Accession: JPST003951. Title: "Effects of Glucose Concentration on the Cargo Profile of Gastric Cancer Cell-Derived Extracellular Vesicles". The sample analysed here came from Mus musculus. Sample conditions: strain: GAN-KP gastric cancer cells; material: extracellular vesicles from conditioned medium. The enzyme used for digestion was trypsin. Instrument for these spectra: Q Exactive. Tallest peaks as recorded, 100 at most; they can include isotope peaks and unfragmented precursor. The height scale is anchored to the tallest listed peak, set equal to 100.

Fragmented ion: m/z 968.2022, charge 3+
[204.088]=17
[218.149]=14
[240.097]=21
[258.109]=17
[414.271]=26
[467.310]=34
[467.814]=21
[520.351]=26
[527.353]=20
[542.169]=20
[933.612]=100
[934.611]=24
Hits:
  STSYPSLLSHLTSMYLSTPPLVLPVAK | 60%
Observed mass: 2901.585 Da
Fragment matches:
218.149: y2
258.109: b3-H2O
414.271: y4
467.310: y9^2+
467.814: y9^2+ isotope
520.351: int. PPLVL
527.353: y5
933.612: y9
934.611: y9 isotope